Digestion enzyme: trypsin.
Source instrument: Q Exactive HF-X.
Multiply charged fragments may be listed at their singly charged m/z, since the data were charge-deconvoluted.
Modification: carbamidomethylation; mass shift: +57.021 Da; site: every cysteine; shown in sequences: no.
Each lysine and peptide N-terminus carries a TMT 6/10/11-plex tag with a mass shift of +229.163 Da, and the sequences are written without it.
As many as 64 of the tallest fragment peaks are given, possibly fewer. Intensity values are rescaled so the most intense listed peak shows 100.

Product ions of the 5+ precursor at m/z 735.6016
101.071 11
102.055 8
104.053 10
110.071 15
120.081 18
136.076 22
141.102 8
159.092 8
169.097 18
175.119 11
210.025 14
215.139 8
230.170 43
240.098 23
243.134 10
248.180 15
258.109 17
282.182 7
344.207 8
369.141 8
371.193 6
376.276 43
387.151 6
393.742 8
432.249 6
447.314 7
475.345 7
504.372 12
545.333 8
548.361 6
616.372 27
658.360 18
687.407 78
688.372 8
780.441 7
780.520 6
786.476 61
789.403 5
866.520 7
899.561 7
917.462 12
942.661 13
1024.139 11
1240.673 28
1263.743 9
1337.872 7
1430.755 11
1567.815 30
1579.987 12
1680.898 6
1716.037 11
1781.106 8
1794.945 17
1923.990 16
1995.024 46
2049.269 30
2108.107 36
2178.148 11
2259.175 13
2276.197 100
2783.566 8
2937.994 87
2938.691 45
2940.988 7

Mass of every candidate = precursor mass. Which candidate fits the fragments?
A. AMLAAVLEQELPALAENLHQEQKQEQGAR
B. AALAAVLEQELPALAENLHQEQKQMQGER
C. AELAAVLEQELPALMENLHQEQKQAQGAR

Answer: A

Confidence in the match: 0.99
Fragment assignments: y1 = 175.119, y10 = 1430.755, y11 = 1567.815, y12 = 1680.898, y13 = 1794.945, y14 = 1923.990, y15 = 1995.024, y16 = 2108.107, y18 = 2276.197, b2 = 432.249, b3 = 545.333, b4 = 616.372, b5 = 687.407, b6 = 786.476, b7 = 899.561, y18-NH3 = 2259.175, int(PA-CO) = 141.102, int(PA) = 169.097, int(LE-CO) = 215.139, int(EQ-H2O) = 240.098, int(LE) = 243.134, int(EQ) = 258.109, int(LPA) = 282.182, int(EQE-H2O) = 369.141, int(LEQ) = 371.193, int(EQE) = 387.151, immonium Q = 101.071, immonium E = 102.055, immonium M = 104.053, immonium H = 110.071, tag ion = 230.170